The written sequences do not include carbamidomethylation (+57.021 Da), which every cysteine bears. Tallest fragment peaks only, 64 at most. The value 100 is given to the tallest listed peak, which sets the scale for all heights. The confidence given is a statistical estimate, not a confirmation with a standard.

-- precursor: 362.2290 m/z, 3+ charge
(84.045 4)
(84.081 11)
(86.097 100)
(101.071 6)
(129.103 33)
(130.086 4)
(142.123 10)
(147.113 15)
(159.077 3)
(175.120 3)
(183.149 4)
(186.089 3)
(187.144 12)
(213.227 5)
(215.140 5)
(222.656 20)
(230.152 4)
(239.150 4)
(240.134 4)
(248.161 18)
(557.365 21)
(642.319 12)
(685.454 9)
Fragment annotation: 84.05 (imm. Q-NH3), 84.08 (imm. K-NH3), 86.10 (imm. L/I), 101.07 (imm. Q), 129.10 (y1-H2O), 130.09 (y1-NH3), 147.11 (y1), 159.08 (internal TG), 186.09 (internal GQ), 187.14 (a2), 215.14 (b2), 230.15 (y2-H2O), 248.16 (y2), 557.37 (y5), 685.45 (y6)
Best match: ITGQKPIVTK 99%
Modifications: none; Matched intensity: 80%; Backbone bonds with an ion: 5 of 9; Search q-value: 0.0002; Observed mass: 1083.665 Da

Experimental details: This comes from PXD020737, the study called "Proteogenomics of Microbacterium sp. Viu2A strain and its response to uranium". The sample was sourced from Microbacterium sp. Protease for the digest: trypsin. These spectra were measured on Q Exactive HF.